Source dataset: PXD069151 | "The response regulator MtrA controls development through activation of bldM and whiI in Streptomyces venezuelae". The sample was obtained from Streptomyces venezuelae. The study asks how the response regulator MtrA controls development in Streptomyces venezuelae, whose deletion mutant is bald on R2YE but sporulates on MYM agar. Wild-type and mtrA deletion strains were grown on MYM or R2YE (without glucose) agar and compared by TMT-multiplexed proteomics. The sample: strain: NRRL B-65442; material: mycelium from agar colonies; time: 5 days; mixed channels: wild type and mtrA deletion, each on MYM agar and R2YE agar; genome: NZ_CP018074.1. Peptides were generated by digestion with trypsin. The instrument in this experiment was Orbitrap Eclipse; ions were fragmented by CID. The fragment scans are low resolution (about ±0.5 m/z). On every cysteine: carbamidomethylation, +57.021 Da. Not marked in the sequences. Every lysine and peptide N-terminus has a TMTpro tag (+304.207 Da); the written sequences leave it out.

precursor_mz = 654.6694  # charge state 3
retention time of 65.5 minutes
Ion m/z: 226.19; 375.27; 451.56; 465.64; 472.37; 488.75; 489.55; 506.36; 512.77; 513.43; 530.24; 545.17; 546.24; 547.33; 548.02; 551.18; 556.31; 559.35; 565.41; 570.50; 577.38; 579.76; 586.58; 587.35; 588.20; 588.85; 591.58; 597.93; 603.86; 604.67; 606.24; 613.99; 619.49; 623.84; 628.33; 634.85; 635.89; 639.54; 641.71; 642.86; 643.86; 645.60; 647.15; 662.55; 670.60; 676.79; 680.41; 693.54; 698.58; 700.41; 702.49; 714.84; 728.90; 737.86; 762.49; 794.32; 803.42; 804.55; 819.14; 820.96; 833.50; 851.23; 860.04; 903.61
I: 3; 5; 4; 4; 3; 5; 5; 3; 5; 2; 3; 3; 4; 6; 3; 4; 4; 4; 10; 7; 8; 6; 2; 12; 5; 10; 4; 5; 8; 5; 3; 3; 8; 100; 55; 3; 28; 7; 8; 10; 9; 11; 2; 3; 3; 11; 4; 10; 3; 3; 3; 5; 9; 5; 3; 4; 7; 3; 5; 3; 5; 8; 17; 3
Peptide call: EGDTGS(-h2o)PEVQVAMLSR
Probability correct: 0.30
Other possibilities: EGD(-h2o)TGSPEVQVAMLSR - 0.20; EGDT(-h2o)GSPEVQVAMLSR - 0.15; E(-h2o)GDTGSPEVQVAMLSR - 0.15
Fragment ions (first sequence):
y3: 375.27
y4: 506.36
y5-H2O: 559.35
y10^2+: 565.41
y5: 577.38
b3: 606.24
y12-H2O^2+: 619.49
y12^2+: 628.33
b11^2+: 693.54
b12^2+: 728.90
b6: 833.50
y8: 903.61